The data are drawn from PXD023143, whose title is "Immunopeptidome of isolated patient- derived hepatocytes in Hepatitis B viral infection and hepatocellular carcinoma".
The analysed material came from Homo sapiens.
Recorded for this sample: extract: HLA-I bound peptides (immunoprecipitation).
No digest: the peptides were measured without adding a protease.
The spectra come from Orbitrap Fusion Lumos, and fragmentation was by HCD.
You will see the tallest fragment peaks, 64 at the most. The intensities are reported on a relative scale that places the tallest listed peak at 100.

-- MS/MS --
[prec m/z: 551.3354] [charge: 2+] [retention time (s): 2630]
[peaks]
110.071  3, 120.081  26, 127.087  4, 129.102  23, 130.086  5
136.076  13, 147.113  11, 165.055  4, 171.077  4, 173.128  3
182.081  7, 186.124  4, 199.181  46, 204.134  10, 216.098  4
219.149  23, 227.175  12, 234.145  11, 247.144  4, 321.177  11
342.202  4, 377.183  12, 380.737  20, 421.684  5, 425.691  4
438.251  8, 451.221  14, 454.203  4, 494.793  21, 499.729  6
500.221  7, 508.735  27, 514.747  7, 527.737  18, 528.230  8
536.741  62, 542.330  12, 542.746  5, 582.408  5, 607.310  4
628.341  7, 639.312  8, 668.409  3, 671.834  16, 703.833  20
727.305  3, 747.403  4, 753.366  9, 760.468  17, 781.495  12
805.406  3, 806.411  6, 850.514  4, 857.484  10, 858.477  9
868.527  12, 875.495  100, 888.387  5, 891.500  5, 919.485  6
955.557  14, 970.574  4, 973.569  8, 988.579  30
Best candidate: IIDGRILSSK
Certainty: 99%
Lower-ranked matches: none close
Modifications: none; Molecular formula: C48H88N14O15; Monoisotopic mass: 1100.6554 Da; Precursor mass error: +0.8 ppm; Matched intensity: 49%; Cleavages seen: 7 of 9; Organism: Homo sapiens; Residues the ladder does not order: G4-I6
Assigned peaks:
  875.495 y8
  199.181 a2
  988.579 y9
  129.102 y1-H2O
  494.793 y9++
  380.737 y7++
  760.468 y7
  955.557 b9
  868.527 b8
  227.175 b2
  542.330 p-H2O++
  781.495 b7
  234.145 y2
  147.113 y1
  321.177 y3
  857.484 y8-H2O
  438.251 y8++
  130.086 y1-NH3
  970.574 y9-H2O
  342.202 b3
  850.514 b8-H2O
  668.409 b6